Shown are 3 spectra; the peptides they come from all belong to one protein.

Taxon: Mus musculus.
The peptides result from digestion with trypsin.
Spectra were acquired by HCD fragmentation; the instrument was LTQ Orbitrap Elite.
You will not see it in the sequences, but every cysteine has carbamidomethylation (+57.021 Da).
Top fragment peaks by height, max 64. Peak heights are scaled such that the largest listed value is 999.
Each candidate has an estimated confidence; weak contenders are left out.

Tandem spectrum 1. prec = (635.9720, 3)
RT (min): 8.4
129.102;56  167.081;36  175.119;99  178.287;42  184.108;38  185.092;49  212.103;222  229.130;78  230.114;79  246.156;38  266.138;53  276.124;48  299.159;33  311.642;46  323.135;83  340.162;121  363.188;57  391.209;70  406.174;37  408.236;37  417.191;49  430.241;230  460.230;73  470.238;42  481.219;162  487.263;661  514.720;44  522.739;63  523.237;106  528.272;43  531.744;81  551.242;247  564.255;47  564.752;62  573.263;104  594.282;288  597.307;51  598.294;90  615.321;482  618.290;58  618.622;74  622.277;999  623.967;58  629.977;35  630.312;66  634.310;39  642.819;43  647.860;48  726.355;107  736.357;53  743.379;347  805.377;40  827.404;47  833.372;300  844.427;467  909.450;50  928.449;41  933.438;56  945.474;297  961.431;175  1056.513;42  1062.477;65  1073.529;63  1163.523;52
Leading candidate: RAYCAPNQTTQQGPSAR
ID confidence: 99%
What each peak is:
175.119	y1
246.156	y2
430.241	y4
487.263	y5
615.321	y6
743.379	y7
844.427	y8
945.474	y9
1073.529	y10
642.819	y12^2
391.209	b3
551.242	b4
276.124	b4^2
622.277	b5
311.642	b5^2
833.372	b7
417.191	b7^2
961.431	b8
481.219	b8^2
1062.477	b9
531.744	b9^2
1163.523	b10
229.130	y2-NH3
470.238	y5-NH3
597.307	y6-H2O
598.294	y6-NH3
299.159	y6-H2O^2
726.355	y7-NH3
363.188	y7-H2O^2
827.404	y8-NH3
928.449	y9-NH3
1056.513	y10-NH3
634.310	y12-NH3^2
522.739	b9-H2O^2
573.263	b10-H2O^2
594.282	a5
805.377	a7
933.438	a8
167.081	PS-H2O internal
184.108	PN-CO internal
185.092	PS internal
212.103	PN internal
230.114	QT internal
340.162	PNQ internal

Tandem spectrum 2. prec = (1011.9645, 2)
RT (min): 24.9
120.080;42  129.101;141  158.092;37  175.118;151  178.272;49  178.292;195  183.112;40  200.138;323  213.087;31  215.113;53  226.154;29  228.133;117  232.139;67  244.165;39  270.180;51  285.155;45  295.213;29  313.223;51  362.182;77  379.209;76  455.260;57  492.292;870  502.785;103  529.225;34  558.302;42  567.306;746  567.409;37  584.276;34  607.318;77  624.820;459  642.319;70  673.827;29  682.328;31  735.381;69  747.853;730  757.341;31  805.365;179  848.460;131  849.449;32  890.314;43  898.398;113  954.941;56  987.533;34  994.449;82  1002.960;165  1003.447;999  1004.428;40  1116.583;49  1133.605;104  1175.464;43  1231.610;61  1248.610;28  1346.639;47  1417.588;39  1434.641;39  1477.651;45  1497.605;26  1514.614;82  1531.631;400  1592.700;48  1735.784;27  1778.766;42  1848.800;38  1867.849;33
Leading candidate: NLGEDMDDERLQDLFGR
ID confidence: 99%
What each peak is:
175.118	y1
232.139	y2
379.209	y3
492.292	y4
607.318	y5
735.381	y6
848.460	y7
502.785	y8^2
1133.605	y9
567.306	y9^2
624.820	y10^2
682.328	y11^2
747.853	y12^2
805.365	y13^2
898.398	y15^2
954.941	y16^2
228.133	b2
285.155	b3
529.225	b5
890.314	b8
1175.464	b10
1531.631	b13
1848.800	b16
158.092	y1-NH3
215.113	y2-NH3
362.182	y3-NH3
987.533	y8-NH3
1116.583	y9-NH3
558.302	y9-H2O^2
1231.610	y10-NH3
1346.639	y11-NH3
1592.700	y13-NH3
1778.766	y15-NH3
1514.614	b13-NH3
200.138	a2
1002.960	p-H2O^2
1003.447	p-NH3^2
120.080	imm F

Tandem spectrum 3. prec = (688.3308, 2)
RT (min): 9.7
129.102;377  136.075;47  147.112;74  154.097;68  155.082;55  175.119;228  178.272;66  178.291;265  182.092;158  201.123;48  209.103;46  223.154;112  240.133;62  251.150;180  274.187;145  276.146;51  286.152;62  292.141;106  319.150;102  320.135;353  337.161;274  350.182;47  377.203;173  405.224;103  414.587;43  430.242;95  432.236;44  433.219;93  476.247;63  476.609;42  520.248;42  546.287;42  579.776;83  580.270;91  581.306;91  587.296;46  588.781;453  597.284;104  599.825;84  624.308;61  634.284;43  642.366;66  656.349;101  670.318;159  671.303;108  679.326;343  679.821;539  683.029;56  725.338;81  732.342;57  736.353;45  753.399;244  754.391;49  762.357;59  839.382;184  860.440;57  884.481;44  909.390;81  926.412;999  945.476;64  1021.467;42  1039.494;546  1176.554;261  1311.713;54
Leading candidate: QAHLSNQYMQR
ID confidence: 99%
What each peak is:
175.119	y1
597.284	y4
725.338	y5
839.382	y6
926.412	y7
1039.494	y8
520.248	y8^2
1176.554	y9
588.781	y9^2
337.161	b3
286.152	y2-NH3
909.390	y7-NH3
579.776	y9-H2O^2
580.270	y9-NH3^2
182.092	b2-H2O
319.150	b3-H2O
320.135	b3-NH3
432.236	b4-H2O
433.219	b4-NH3
762.357	b7-NH3
679.326	p-H2O^2
679.821	p-NH3^2
201.123	LS internal
209.103	AH internal
223.154	HL-CO internal
251.150	HL internal
136.075	imm Y

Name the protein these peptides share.
Polyadenylate-binding protein (Pabpc6, Q9D4E6).

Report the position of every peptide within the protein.
NLGEDMDDERLQDLFGR (197-213), QAHLSNQYMQR (385-395), RAYCAPNQTTQQGPSAR (430-446).

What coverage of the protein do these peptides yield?
45/643 residues (7%).